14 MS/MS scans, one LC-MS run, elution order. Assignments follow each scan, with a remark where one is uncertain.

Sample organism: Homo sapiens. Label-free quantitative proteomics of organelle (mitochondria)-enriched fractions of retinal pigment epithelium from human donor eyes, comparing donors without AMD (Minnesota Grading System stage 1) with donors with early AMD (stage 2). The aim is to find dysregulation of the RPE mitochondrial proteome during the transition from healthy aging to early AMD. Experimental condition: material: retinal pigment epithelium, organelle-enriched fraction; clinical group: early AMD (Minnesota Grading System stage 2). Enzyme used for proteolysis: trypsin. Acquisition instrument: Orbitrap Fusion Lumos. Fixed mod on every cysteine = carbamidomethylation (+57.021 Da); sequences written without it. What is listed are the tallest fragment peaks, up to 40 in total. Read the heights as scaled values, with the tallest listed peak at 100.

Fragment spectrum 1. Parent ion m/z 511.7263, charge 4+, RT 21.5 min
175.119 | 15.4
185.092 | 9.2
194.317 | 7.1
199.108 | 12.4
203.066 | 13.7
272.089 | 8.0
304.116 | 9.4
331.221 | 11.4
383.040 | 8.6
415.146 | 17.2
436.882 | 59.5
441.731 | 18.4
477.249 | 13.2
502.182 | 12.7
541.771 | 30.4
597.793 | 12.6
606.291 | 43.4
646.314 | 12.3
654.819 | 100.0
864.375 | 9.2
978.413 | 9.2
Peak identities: y1 +R = 175.12; y2 +R = 331.22; y7^2 = 441.73; y8^2 +A = 477.25; y9^2 +E = 541.77; y10^2 +E = 606.29; y11^2 +P = 654.82; y11^3 = 436.88; b4-H2O = 415.15; b5-H2O = 502.18; internal-SD = 203.07; internal-TSD = 304.12
Proposed peptide: ETSDSSEPEEAPHTTDRR (prob. 90%)

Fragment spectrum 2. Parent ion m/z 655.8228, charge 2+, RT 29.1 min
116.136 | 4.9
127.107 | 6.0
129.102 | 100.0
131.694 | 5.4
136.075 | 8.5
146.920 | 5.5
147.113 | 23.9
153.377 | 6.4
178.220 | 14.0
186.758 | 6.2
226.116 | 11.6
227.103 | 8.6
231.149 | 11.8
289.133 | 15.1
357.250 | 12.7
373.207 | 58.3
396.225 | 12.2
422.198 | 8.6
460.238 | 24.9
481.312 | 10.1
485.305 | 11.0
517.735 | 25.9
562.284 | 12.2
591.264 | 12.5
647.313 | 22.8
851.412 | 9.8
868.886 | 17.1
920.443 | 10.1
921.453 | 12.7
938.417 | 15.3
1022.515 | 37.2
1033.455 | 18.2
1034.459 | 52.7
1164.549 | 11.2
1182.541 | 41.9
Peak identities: y1 +K = 147.11; y3 +PE = 373.21; y4 +S = 460.24; y8 = 921.45; y9 +T = 1022.52; y10 +C = 1182.54; b2 +KC = 289.13; b5 +TSN = 591.26; b7 +FL = 851.41; b10 +SPE = 1164.55; y1-H2O = 129.10; b8-H2O = 920.44; precursor-NH3^2 = 647.31; internal-PE = 227.10
Proposed peptide: KCTSNFLSPEK (prob. 99%)

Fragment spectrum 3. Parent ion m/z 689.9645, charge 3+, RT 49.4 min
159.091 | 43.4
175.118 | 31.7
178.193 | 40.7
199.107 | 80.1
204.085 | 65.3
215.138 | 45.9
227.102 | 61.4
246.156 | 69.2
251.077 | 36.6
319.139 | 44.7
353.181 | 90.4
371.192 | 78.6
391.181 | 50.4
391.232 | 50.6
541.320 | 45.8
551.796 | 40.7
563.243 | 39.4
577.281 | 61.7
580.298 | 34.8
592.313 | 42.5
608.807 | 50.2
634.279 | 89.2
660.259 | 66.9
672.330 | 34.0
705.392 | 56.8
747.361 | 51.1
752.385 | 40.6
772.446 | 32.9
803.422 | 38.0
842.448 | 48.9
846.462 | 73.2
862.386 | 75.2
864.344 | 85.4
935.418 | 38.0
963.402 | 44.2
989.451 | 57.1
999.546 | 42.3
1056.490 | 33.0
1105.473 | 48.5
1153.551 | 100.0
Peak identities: y1 +R = 175.12; y2 +A = 246.16; y5 +DSD = 563.24; y6 +A = 634.28; y7 +L = 747.36; y8 +D = 862.39; y10 +NE = 1105.47; b6 = 660.26; b8 +FG = 864.34; b9 +V = 963.40; a9 = 935.42
Proposed peptide: GDRSEDFGVNEDLADSDAR (prob. 99%)

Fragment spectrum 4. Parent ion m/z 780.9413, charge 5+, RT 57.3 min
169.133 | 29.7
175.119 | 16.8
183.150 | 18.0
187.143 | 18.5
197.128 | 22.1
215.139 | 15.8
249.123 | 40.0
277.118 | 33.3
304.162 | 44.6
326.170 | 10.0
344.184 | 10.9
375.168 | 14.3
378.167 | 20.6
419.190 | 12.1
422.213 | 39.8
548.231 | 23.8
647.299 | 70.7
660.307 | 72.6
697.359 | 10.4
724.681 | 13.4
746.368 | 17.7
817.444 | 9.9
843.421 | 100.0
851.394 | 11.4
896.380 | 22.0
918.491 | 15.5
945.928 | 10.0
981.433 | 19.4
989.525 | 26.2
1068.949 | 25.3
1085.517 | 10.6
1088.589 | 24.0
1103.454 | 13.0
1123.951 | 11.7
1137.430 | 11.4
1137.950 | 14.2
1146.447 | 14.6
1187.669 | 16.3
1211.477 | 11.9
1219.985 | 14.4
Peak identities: y1 +R = 175.12; y2 +E = 304.16; y3 +D = 419.19; y4 +E = 548.23; y5 +V = 647.30; y6 +V = 746.37; y7 +P = 843.42; y7^2 = 422.21; b2 +FE = 277.12; b3 +T = 378.17; a2 = 249.12; internal-PV-CO = 169.13; internal-TL-CO = 187.14; internal-PV = 197.13; internal-TL = 215.14; internal-PEV = 326.17; internal-ETL = 344.18
Proposed peptide: FETLEPEVSHEETEHSYHVEETDSSEPVVEDER (prob. 90%)

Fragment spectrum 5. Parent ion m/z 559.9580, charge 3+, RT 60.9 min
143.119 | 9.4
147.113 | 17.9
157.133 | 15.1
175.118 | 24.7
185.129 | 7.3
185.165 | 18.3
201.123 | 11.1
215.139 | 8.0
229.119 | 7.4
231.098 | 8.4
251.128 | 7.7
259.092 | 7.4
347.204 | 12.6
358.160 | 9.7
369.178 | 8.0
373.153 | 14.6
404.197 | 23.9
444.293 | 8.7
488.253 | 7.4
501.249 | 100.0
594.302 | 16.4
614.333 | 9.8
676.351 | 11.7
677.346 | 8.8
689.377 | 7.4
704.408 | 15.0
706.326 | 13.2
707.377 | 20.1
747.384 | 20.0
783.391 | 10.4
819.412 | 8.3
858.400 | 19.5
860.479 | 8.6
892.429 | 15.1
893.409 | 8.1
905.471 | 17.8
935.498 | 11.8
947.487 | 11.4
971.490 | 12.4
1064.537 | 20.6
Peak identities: y1 +K = 147.11; y3 +PC = 404.20; y4 +P = 501.25; y4^2 = 251.13; y5 +L = 614.33; y7 +DE = 858.40; y8 +I = 971.49; y13^2 = 747.38; b2 +IA = 185.13; b6 = 594.30; b7 +I = 707.38; b9 +ID = 935.50; b10 +E = 1064.54; b7-H2O = 689.38; a2 = 157.13; internal-ID-CO = 201.12; internal-ID = 229.12; internal-IDE = 358.16
Proposed peptide: IATGHNIIDELPPCK (prob. 99%)

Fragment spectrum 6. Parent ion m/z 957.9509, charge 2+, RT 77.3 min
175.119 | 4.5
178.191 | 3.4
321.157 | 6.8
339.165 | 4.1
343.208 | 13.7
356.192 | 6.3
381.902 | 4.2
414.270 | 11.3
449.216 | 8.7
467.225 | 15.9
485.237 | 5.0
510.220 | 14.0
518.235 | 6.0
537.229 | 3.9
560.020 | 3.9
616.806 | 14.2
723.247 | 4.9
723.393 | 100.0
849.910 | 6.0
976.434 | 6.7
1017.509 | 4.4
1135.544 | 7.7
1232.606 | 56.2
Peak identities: y1 +R = 175.12; y3 +PA = 343.21; y6 +PPW = 723.39; y10 = 1135.54; y11 +P = 1232.61; y11^2 = 616.81; y16^2 = 849.91; b6-H2O = 537.23; internal-SPGP = 339.17; internal-PGPSQ = 467.23; internal-PPAED = 510.22
Proposed peptide: [Acetyl]-SSPGPSQPPAEDPPWPAR (prob. 90%)

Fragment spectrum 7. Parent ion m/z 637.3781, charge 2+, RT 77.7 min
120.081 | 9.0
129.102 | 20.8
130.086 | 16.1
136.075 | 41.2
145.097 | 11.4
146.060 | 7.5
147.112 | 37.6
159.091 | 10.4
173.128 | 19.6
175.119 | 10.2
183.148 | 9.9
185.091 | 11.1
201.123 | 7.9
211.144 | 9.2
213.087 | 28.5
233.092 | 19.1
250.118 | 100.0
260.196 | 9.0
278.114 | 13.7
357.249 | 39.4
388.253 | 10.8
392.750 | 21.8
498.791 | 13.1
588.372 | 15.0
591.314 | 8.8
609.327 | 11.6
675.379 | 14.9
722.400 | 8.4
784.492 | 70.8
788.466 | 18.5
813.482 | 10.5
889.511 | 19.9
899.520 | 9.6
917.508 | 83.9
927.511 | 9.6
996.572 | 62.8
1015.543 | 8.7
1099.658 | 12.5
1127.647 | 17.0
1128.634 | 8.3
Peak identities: y1 +K = 147.11; y2 +L = 260.20; y3 +P = 357.25; b5 = 675.38; b6 +L = 788.47; b7 +E = 917.51; b9 +PL = 1127.65; y1-H2O = 129.10; y1-NH3 = 130.09; a7 = 889.51; Y immonium = 136.08
Proposed peptide: RLEIYLEPLK (prob. 99%)

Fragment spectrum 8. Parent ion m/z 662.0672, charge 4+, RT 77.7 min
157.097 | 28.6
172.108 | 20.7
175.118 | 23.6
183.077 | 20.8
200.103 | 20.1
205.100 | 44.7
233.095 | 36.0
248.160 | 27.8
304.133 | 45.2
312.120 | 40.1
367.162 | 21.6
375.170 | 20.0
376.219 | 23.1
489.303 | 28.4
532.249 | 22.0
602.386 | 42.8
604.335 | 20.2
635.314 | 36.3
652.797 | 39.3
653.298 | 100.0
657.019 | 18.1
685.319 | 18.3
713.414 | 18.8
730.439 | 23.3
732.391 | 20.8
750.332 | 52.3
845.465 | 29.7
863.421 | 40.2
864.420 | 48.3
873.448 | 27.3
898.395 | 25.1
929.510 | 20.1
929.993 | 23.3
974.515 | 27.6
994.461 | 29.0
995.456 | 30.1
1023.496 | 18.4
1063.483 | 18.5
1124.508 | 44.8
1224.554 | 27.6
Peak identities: y2 +TK = 248.16; y3 +Q = 376.22; y4 +L = 489.30; y5 +L = 602.39; y6 +Q = 730.44; y18^2 = 1023.50; b2 +TM = 233.10; b3 +A = 304.13; b4 +A = 375.17; y6-NH3 = 713.41; b9-NH3 = 898.40; a2 = 205.10
Proposed peptide: TMAAPQDSLRPGEEDEGMQLLQTK (prob. 90%)

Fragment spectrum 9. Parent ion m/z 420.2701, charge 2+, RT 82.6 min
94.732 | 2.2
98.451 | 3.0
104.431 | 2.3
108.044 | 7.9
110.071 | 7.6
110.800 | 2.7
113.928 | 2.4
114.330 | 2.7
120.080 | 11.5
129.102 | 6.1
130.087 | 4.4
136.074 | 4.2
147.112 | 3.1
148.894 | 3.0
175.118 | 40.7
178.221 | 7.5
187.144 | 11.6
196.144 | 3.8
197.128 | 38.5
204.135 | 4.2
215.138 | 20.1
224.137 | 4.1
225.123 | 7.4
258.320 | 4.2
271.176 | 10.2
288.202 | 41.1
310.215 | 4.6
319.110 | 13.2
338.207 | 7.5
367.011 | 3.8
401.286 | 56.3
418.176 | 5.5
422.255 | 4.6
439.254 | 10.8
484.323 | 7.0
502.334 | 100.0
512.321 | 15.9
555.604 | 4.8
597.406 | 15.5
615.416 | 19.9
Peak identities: y1 +R = 175.12; y2 +L = 288.20; y3 +L = 401.29; y4 +T = 502.33; y5 +L = 615.42; b2 +[Gln->pyro-Glu]-QL = 225.12; b3 +L = 338.21; b4 +T = 439.25; y2-NH3 = 271.18; y4-H2O = 484.32; y5-H2O = 597.41; a2 = 197.13; a3 = 310.22; internal-LT-CO = 187.14; internal-LT = 215.14
Proposed peptide: [Gln->pyro-Glu]-QLLTLLR (prob. 99%)

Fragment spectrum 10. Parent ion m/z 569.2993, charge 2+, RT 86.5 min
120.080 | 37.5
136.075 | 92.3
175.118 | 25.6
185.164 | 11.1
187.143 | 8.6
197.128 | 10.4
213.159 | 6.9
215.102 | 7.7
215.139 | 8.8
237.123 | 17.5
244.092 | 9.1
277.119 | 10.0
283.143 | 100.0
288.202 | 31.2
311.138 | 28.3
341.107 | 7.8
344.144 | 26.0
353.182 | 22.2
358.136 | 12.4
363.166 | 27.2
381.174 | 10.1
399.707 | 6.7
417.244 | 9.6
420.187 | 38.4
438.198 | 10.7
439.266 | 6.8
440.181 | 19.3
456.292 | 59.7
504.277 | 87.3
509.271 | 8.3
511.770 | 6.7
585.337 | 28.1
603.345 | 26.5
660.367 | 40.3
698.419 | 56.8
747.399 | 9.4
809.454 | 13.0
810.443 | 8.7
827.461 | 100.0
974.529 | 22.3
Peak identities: y1 +R = 175.12; y4 +PLA = 456.29; y5 +E = 585.34; y6 +L = 698.42; y7 +E = 827.46; y8 +F = 974.53; b2 +YF = 311.14; b3 +E = 440.18; y4-NH3 = 439.27; y7-H2O = 809.45; a2 = 283.14; internal-FE = 277.12; F immonium = 120.08; Y immonium = 136.08
Proposed peptide: YFELEPLAR (prob. 99%)

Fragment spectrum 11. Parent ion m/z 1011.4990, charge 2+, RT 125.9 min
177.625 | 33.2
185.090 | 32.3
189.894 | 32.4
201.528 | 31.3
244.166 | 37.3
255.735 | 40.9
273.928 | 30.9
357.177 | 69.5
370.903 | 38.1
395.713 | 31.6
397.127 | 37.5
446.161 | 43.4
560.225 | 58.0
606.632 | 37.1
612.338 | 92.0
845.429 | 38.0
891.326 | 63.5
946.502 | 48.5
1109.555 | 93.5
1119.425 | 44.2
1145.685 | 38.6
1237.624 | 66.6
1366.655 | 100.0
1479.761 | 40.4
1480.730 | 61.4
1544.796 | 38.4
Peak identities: y9 = 946.50; y10 +Y = 1109.56; y11 +Q = 1237.62; y12 +E = 1366.66; y13 +L = 1479.76; b3 +IDQ = 357.18
Proposed peptide: IDQWLEQYTQAIETAGR (prob. 90%)

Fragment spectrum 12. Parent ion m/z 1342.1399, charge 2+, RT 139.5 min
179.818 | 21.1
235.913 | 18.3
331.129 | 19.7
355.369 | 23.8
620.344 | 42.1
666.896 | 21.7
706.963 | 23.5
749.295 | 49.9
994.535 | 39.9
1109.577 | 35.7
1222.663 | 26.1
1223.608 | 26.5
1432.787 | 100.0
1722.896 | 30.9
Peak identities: y6 = 620.34; y9 +FNI = 994.54; y10 +D = 1109.58; y11 +L = 1222.66; y13 +PI = 1432.79; b3 +QDS = 331.13
Proposed peptide: QDSTAPSSTSSSDPILDFNISLAMAK (prob. 60%)

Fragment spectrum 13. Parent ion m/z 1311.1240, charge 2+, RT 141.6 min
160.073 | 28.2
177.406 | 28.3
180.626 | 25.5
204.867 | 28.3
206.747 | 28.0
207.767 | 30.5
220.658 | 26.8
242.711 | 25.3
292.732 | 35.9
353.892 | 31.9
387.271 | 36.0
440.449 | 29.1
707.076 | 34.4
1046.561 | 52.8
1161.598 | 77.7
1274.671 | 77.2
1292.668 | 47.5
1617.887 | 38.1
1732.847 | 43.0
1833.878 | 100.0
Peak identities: y3 +VLR = 387.27; y9 = 1046.56; y10 +D = 1161.60; y11 +L = 1274.67; y15 = 1732.85; y16 +T = 1833.88
Proposed peptide: ALSCQEVTDDEVLDASCLLDVLR (prob. 90%)

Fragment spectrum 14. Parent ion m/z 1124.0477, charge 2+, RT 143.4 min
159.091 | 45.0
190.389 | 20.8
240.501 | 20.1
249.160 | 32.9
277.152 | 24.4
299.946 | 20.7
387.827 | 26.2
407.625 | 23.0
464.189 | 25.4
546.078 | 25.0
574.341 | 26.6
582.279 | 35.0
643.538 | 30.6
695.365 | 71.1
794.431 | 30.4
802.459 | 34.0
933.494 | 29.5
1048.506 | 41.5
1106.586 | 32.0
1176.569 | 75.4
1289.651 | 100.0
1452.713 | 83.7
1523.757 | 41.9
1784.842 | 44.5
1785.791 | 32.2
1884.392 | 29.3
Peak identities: y5 = 574.34; y8 +MVE = 933.49; y9 +D = 1048.51; y10 +Q = 1176.57; y11 +L = 1289.65; y12 +Y = 1452.71; y13 +A = 1523.76; y16 +GGF = 1784.84; b2 +YI = 277.15; a2 = 249.16; W immonium = 159.09
Proposed peptide: YIWGGFAYLQDMVEQGITR (prob. 99%)